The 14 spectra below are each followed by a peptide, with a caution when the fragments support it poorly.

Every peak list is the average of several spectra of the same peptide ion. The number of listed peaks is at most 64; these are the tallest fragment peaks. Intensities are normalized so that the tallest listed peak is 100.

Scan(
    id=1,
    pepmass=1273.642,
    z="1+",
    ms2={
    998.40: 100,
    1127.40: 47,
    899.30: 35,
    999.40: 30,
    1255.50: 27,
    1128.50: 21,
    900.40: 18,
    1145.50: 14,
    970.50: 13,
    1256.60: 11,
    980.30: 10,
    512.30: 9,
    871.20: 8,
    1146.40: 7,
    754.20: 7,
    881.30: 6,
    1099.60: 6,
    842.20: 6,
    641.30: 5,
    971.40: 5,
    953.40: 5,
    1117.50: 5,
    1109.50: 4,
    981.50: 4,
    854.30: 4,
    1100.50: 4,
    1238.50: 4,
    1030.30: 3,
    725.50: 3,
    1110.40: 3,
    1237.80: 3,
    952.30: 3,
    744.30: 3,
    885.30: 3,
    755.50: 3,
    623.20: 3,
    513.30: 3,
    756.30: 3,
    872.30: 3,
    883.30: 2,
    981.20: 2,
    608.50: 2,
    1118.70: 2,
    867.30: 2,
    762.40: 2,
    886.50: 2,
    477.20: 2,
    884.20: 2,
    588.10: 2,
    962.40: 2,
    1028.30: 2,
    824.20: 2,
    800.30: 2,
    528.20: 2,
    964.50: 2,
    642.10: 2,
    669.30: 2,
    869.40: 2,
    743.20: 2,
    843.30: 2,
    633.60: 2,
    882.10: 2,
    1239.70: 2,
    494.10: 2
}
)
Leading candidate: GVSFEIEHVEK
How sure: almost certain, 99%
Modified residues: none | Cleavages seen: 4 of 10 | Residues whose order the peaks leave open: G1-E7
Assignments: 512.30: y4, 899.30: b8, 998.40: b9, 1127.40: b10, 980.30: b9-18, 970.50: a9, 1255.50: precursor-18, 513.30: y4 isotope, 900.40: b8 isotope, 981.20: b9-18 isotope, 999.40: b9 isotope, 1128.50: b10 isotope

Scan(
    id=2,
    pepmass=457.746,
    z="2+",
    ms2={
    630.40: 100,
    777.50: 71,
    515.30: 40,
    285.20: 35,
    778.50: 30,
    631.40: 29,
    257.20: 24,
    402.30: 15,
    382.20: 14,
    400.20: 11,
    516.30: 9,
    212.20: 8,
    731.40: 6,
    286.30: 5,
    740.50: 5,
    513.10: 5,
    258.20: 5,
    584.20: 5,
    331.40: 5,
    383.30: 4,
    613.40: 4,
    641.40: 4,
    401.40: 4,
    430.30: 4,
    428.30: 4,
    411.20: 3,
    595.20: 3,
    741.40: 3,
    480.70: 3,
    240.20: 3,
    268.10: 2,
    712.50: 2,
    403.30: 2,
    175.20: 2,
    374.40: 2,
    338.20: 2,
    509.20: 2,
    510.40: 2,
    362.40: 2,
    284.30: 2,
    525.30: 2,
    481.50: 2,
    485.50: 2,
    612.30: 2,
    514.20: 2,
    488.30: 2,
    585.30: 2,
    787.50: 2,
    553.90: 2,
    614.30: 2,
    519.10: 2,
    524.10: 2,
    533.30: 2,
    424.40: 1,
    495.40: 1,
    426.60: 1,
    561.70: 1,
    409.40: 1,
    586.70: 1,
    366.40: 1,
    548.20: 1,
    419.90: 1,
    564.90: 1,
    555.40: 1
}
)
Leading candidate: HFDLAGVR
How sure: almost certain, 99%
Modified residues: none | Cleavages seen: 7 of 7 | Residues whose order the peaks leave open: none
Assignments: 175.20: y1, 331.40: y3, 402.30: y4, 515.30: y5, 630.40: y6, 777.50: y7, 285.20: b2, 400.20: b3, 641.40: b6, 740.50: b7, 382.20: b3-18, 257.20: a2 or y2-17, 383.30: b3-18 isotope, 401.40: b3 isotope, 403.30: y4 isotope, 516.30: y5 isotope, 631.40: y6 isotope, 741.40: b7 isotope, 778.50: y7 isotope

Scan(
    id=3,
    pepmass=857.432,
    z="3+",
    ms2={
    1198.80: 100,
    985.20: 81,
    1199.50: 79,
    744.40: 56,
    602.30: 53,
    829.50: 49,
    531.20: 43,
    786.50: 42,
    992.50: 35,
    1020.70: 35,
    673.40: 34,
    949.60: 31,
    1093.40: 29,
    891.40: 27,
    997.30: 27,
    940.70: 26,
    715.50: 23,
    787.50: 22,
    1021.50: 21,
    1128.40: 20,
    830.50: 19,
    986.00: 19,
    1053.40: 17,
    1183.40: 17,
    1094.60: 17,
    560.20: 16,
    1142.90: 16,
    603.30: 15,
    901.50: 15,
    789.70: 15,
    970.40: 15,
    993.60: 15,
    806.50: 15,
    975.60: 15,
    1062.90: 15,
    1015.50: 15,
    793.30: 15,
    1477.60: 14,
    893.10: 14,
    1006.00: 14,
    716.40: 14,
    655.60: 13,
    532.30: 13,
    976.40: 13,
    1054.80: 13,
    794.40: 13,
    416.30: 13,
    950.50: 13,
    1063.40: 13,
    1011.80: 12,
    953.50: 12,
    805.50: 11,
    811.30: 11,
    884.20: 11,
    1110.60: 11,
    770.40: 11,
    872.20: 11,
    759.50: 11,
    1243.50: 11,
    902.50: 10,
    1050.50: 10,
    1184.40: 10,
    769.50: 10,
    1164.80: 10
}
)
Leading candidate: M[Oxidation]ADILLLDNIDSFTYNLADQLR
How sure: almost certain, 99%
Modified residues: oxidation on M1 | Cleavages seen: 16 of 21 | Residues whose order the peaks leave open: M1-I4, S12-F13, Q20-L21
Assignments: 416.30: y3, 531.20: y4, 602.30: y5, 715.50: y6, 829.50: y7, 992.50: y8, 1093.40: y9, 893.10: y15^2, 949.60: y16^2, 1006.00: y17^2, 1062.90: y18^2, 560.20: b5, 673.40: b6, 786.50: b7, 901.50: b8, 1015.50: b9, 1128.40: b10, 1243.50: b11, 1477.60: b13, 985.20: b17^2, 1020.70: b18^2, 1198.80: b21^2, 532.30: y4 isotope, 603.30: y5 isotope, 716.40: y6 isotope, 787.50: b7 isotope, 830.50: y7 isotope, 902.50: b8 isotope, 993.60: y8 isotope, 1094.60: y9 isotope

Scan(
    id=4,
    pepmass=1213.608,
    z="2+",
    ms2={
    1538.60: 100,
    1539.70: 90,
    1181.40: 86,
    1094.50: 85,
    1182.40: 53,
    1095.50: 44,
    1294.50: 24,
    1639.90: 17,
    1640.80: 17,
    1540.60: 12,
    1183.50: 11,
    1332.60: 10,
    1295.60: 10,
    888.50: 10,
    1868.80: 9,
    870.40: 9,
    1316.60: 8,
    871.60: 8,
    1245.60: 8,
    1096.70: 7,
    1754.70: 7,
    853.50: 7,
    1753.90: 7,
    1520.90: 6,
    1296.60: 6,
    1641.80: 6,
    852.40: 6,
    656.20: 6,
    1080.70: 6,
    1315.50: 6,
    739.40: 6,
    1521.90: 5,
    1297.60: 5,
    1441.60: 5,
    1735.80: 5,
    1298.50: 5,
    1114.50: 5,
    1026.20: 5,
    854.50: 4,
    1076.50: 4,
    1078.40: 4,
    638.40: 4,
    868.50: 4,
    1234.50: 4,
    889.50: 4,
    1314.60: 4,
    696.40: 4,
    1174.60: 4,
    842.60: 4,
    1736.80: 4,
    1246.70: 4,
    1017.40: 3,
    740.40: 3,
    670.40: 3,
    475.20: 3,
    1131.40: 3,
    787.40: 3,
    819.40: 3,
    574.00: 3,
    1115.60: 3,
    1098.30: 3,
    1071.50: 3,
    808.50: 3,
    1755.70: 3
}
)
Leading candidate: LASSSLNNTPFLSPEETYQLSK
How sure: almost certain, 99%
Modified residues: none | Cleavages seen: 10 of 21 | Residues whose order the peaks leave open: L1-N7, P14-E16, Q19-K22
Assignments: 475.20: y4, 638.40: y5, 739.40: y6, 1094.50: y9, 1181.40: y10, 1294.50: y11, 1441.60: y12, 1538.60: y13, 1639.90: y14, 1753.90: y15, 787.40: b8, 888.50: b9, 1245.60: b12, 1332.60: b13, 1076.50: y9-18, 1735.80: y15-18, 656.20: b7-17, 870.40: b9-18, 1114.50: b11-18, 1314.60: b13-18, 1315.50: b13-17, 740.40: y6 isotope, 889.50: b9 isotope, 1095.50: y9 isotope, 1182.40: y10 isotope, 1246.70: b12 isotope, 1295.60: y11 isotope, 1539.70: y13 isotope, 1640.80: y14 isotope

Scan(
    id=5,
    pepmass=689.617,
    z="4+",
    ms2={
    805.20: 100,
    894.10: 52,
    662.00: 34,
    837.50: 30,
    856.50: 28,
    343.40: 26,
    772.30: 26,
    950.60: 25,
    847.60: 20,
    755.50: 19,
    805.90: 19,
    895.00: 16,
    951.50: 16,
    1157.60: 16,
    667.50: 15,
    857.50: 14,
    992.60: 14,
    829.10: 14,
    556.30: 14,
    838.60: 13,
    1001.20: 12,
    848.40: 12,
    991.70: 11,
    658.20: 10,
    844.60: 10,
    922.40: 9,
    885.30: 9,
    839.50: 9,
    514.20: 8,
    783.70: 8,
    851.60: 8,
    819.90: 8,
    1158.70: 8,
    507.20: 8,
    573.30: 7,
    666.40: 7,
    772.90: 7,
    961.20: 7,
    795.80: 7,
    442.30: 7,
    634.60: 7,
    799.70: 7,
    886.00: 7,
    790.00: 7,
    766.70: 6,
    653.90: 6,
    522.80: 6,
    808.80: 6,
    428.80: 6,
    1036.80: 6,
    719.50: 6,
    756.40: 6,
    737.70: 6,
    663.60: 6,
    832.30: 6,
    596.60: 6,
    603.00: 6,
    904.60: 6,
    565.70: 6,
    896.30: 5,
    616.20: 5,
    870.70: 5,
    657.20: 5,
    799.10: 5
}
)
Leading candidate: GQKPGEGYNIQQMLEILTAQNVPVK
How sure: almost certain, 99%
Modified residues: none | Cleavages seen: 10 of 24 | Residues whose order the peaks leave open: G1-I10, Q11-L14, P23-K25
Assignments: 343.40: y3, 442.30: y4, 556.30: y5, 755.50: y7, 856.50: y8, 428.80: y8^2, 522.80: b10^2, 772.90: b14^2, 837.50: b15^2, 894.10: b16^2, 950.60: b17^2, 1001.20: b18^2, 1036.80: b19^2, 1157.60: b21^2, 666.40: y6-18, 667.50: y6-17, 783.70: y14-18^2, 847.60: y15-18^2, 756.40: y7 isotope, 857.50: y8 isotope

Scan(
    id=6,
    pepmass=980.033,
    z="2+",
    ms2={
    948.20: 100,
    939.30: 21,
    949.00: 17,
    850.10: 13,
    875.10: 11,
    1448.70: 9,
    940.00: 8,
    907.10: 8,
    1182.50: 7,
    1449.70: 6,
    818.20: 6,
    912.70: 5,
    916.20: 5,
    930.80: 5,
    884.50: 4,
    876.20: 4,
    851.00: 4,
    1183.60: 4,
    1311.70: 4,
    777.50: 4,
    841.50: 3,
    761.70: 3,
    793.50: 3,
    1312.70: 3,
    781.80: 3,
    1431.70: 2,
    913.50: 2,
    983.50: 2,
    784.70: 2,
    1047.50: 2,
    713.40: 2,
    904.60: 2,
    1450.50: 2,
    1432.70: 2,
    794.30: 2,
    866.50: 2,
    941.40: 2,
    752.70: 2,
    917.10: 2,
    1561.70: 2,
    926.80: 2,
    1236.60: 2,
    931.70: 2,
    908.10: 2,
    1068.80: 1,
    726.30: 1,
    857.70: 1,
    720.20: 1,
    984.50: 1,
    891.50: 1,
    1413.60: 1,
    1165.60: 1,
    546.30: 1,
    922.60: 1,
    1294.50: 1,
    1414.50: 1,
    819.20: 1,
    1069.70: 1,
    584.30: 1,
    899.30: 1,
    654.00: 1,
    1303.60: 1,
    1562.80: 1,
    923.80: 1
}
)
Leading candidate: LM[Oxidation]HIHENRPGVLTALNK
How sure: almost certain, 99%
Modified residues: oxidation on M2 | Cleavages seen: 4 of 16 | Residues whose order the peaks leave open: L1-I4, N7-R8, P9-K17
Assignments: 912.70: y9, 1182.50: y11, 1311.70: y12, 1448.70: y13, 777.50: b6, 1047.50: b8, 1431.70: y13-17, 850.10: y15^2 or b15^2, 1312.70: y12 isotope, 1432.70: y13-17 isotope, 1449.70: y13 isotope

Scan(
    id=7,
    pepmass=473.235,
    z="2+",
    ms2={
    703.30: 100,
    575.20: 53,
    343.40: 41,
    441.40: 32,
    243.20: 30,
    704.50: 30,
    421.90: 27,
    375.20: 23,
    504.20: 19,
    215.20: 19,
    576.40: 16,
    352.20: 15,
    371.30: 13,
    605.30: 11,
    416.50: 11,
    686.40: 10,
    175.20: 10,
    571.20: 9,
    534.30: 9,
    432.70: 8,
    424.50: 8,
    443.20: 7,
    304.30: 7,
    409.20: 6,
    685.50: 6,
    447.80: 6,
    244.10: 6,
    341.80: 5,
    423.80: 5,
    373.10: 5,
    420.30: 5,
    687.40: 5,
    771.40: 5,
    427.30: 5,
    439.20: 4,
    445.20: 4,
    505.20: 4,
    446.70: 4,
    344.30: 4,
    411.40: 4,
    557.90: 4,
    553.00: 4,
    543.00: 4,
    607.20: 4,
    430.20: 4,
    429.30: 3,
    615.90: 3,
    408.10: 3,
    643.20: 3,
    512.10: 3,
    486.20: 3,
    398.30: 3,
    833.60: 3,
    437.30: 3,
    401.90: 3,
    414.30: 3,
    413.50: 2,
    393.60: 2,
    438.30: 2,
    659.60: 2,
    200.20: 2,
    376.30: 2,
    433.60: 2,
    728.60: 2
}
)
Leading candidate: LEQAEAER
How sure: almost certain, 99%
Modified residues: none | Cleavages seen: 6 of 7 | Residues whose order the peaks leave open: L1-E2
Assignments: 175.20: y1, 304.30: y2, 375.20: y3, 504.20: y4, 575.20: y5, 703.30: y6, 352.20: y6^2, 243.20: b2, 371.30: b3, 571.20: b5, 771.40: b7, 486.20: y4-18, 686.40: y6-17, 215.20: a2, 343.40: a3 or y6-18^2, 376.30: y3 isotope, 505.20: y4 isotope, 687.40: y6-17 isotope

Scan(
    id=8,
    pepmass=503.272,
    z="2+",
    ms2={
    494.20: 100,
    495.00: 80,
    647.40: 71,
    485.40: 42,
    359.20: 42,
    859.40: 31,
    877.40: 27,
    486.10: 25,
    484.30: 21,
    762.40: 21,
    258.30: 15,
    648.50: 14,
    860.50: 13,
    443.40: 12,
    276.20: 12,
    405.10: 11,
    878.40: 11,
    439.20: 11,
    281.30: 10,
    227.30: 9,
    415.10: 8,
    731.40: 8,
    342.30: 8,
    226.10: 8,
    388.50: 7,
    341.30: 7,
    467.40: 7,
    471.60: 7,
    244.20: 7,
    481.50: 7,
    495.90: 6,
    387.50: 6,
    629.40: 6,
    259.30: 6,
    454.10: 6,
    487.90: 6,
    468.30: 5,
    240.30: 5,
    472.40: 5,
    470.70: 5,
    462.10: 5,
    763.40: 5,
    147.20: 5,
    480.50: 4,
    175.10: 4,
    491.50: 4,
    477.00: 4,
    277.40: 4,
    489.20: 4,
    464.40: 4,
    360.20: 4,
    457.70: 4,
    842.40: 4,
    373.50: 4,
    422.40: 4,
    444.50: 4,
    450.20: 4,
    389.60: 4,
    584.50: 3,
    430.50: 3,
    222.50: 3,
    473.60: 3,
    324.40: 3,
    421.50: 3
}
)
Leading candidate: KDDPQFKK
How sure: almost certain, 99%
Modified residues: none | Cleavages seen: 6 of 7 | Residues whose order the peaks leave open: P4-Q5
Assignments: 147.20: y1, 422.40: y3, 647.40: y5, 762.40: y6, 877.40: y7, 244.20: b2, 359.20: b3, 731.40: b6, 859.40: b7, 629.40: y5-18, 226.10: b2-18, 842.40: b7-17, 439.20: b4-17 or y7^2, 494.20: precursor-18^2, 360.20: b3 isotope, 648.50: y5 isotope, 763.40: y6 isotope, 860.50: b7 isotope, 878.40: y7 isotope

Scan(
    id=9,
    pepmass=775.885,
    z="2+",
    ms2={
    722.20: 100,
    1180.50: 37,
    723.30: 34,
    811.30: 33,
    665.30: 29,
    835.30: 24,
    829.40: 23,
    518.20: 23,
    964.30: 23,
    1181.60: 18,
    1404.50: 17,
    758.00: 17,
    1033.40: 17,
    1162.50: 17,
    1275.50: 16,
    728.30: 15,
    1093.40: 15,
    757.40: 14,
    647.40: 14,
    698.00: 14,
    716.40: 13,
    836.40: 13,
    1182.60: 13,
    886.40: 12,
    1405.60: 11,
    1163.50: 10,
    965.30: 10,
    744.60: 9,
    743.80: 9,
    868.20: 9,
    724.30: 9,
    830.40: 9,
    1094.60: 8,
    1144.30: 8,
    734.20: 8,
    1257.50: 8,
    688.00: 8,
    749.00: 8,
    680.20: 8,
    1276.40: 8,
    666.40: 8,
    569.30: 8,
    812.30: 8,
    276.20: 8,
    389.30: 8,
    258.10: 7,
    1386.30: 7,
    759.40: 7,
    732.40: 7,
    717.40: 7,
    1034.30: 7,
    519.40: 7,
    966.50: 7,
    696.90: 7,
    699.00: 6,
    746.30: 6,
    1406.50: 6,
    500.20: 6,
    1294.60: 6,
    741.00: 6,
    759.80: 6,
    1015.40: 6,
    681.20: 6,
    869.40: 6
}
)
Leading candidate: GTVISEEIGM[Oxidation]ELEK
How sure: almost certain, 99%
Modified residues: oxidation on M10 | Cleavages seen: 12 of 13 | Residues whose order the peaks leave open: G1-T2
Assignments: 276.20: y2, 389.30: y3, 518.20: y4, 665.30: y5, 722.20: y6, 835.30: y7, 964.30: y8, 1093.40: y9, 1180.50: y10, 647.40: y11^2, 696.90: y12^2, 716.40: b7, 829.40: b8, 886.40: b9, 1033.40: b10, 1162.50: b11, 1275.50: b12, 1404.50: b13, 500.20: y4-18, 688.00: y12-18^2, 569.30: b6-18, 811.30: b8-18, 1015.40: b10-18, 1257.50: b12-18, 666.40: y5 isotope, 717.40: b7 isotope, 723.30: y6 isotope, 812.30: b8-18 isotope, 830.40: b8 isotope, 836.40: y7 isotope, 965.30: y8 isotope, 1034.30: b10 isotope, 1094.60: y9 isotope, 1163.50: b11 isotope, 1181.60: y10 isotope, 1276.40: b12 isotope, 1405.60: b13 isotope

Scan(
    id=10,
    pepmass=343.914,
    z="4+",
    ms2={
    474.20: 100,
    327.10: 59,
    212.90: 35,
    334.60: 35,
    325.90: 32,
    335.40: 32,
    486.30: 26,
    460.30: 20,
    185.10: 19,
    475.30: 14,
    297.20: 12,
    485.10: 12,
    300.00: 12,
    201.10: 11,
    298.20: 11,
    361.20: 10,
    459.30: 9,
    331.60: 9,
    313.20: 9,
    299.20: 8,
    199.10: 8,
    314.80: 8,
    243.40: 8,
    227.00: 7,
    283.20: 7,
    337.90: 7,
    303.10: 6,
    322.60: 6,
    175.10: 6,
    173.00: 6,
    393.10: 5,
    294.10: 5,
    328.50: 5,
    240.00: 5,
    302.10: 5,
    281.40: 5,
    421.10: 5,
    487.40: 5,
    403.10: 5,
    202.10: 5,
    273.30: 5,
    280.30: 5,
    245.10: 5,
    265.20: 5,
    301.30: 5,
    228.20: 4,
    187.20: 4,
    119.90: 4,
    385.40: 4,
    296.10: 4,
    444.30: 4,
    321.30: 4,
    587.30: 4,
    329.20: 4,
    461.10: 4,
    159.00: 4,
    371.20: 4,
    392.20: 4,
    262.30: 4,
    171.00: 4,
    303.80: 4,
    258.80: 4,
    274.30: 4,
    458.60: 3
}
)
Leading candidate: M[Oxidation]LHGMAEQGSAPK
How sure: about even, 45%
Not ruled out: MLHGM[Oxidation]AEQGSAPK [about even, 40%]
The doubt is over which residue is modified.
Assignments, taking the likeliest candidate: 459.30: y5, 587.30: y6, 486.30: b9^2, 297.20: y3-18

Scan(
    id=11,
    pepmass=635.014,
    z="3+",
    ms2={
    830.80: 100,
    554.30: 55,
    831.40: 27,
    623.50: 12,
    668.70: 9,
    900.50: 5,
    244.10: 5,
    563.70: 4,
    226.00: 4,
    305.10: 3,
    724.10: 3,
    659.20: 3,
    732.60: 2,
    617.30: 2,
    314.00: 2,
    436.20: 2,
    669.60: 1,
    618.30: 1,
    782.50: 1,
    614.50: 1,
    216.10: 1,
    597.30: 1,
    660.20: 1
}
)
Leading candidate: NEPVQPIPQKLPTDAQK
How sure: highly likely, 90%
Modified residues: none | Cleavages seen: 6 of 16 | Residues whose order the peaks leave open: N1-E2, P3-V4, P6-I7, P8-Q9, K10-L11, P12-K17
Assignments: 659.20: y6, 900.50: y8, 563.70: y10^2, 668.70: y12^2, 732.60: y13^2, 830.80: y15^2, 554.30: y15^3, 244.10: b2, 226.00: b2-18, 660.20: y6 isotope

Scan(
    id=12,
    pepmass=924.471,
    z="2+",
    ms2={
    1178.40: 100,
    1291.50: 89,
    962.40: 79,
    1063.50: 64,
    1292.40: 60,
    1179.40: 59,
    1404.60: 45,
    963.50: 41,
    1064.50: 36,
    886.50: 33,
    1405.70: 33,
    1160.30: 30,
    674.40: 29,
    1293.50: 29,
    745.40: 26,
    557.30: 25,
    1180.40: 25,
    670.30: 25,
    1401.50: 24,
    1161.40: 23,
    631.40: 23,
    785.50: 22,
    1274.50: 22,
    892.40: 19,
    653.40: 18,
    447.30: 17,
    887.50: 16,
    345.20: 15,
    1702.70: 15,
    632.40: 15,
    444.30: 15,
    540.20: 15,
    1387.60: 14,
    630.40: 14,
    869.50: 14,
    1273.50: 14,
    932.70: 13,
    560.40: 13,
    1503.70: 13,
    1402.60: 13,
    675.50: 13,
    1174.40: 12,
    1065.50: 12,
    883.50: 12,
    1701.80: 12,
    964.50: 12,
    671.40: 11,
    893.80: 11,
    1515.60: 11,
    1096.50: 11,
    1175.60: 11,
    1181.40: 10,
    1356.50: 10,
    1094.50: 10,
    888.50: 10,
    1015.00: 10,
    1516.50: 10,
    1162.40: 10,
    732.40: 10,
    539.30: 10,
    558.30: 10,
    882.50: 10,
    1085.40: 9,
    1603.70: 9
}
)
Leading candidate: MNVVILDTGC[Carbamidomethyl]ANLNSVK
How sure: almost certain, 99%
Modified residues: carbamidomethylation on C10 | Cleavages seen: 12 of 16 | Residues whose order the peaks leave open: M1-V3, G9-C10, S15-V16
Assignments: 447.30: y4, 560.40: y5, 674.40: y6, 745.40: y7, 962.40: y9, 1063.50: y10, 1178.40: y11, 1291.50: y12, 1404.60: y13, 1503.70: y14, 345.20: b3, 444.30: b4, 557.30: b5, 670.30: b6, 785.50: b7, 886.50: b8, 1174.40: b11, 1401.50: b13, 1515.60: b14, 1701.80: b16, 1273.50: y12-18, 1274.50: y12-17, 1387.60: y13-17, 539.30: b5-18, 540.20: b5-17, 653.40: b6-17, 869.50: b8-17, 1085.40: b10-18, 558.30: b5 isotope, 671.40: b6 isotope, 675.50: y6 isotope, 887.50: b8 isotope, 963.50: y9 isotope, 1064.50: y10 isotope, 1175.60: b11 isotope, 1179.40: y11 isotope, 1292.40: y12 isotope, 1402.60: b13 isotope, 1405.70: y13 isotope, 1516.50: b14 isotope, 1702.70: b16 isotope

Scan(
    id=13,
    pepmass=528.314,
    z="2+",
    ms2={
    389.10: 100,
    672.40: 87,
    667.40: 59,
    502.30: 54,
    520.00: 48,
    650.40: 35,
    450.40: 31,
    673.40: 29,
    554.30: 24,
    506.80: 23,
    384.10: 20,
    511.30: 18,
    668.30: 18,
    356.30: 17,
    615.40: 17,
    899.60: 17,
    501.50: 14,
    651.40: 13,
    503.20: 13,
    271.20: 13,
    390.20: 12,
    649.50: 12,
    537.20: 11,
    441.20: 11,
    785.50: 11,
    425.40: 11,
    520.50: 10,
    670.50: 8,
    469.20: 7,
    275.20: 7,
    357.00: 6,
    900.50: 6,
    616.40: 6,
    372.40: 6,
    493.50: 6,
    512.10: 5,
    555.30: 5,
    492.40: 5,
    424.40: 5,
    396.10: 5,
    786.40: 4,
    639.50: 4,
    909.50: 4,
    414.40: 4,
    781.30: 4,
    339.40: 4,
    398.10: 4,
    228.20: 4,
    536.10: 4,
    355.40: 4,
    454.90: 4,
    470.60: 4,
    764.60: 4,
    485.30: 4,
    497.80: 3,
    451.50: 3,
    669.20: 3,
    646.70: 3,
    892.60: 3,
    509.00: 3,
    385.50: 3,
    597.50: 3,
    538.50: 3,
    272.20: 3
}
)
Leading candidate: GVNLGILNQK
How sure: almost certain, 99%
Modified residues: none | Cleavages seen: 8 of 9 | Residues whose order the peaks leave open: G1-V2
Assignments: 275.20: y2, 389.10: y3, 502.30: y4, 615.40: y5, 672.40: y6, 785.50: y7, 899.60: y8, 450.40: y8^2, 271.20: b3, 384.10: b4, 441.20: b5, 554.30: b6, 667.40: b7, 909.50: b9, 485.30: y4-17, 537.20: b6-17, 650.40: b7-17, 356.30: a4, 390.20: y3 isotope, 503.20: y4 isotope, 555.30: b6 isotope, 616.40: y5 isotope, 651.40: b7-17 isotope, 668.30: b7 isotope, 673.40: y6 isotope, 786.40: y7 isotope, 900.50: y8 isotope

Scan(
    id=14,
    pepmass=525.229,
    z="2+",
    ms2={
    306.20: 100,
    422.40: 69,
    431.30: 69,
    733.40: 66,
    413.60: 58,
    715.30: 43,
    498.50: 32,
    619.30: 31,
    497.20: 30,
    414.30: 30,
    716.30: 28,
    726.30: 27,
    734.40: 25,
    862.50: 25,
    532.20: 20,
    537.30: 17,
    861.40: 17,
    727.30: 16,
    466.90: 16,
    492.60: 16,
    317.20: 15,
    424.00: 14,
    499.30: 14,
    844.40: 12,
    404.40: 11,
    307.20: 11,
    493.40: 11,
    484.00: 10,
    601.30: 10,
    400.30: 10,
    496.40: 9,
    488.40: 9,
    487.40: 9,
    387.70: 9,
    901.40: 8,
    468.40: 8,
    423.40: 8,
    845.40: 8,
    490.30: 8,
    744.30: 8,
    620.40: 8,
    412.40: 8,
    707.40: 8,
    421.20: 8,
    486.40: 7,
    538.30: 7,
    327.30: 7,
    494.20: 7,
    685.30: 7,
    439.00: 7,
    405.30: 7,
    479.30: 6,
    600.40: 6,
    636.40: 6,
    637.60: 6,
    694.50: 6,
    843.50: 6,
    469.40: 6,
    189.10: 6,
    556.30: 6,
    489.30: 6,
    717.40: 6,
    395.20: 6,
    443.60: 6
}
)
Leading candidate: GMQNTPDMR
How sure: almost certain, 99%
Modified residues: none | Cleavages seen: 6 of 8 | Residues whose order the peaks leave open: G1-M2, M8-R9
Assignments: 306.20: y2, 421.20: y3, 619.30: y5, 733.40: y6, 861.40: y7, 189.10: b2, 317.20: b3, 532.20: b5, 744.30: b7, 843.50: y7-18, 844.40: y7-17, 422.40: y7-18^2, 726.30: b7-18, 431.30: b4 or y7^2, 601.30: y5-18 or a6, 620.40: y5 isotope, 734.40: y6 isotope, 845.40: y7-17 isotope

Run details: The biological material was derived from Escherichia coli. The spectra were recorded with CID fragmentation. MS2 resolution: low (0.5 m/z tolerance).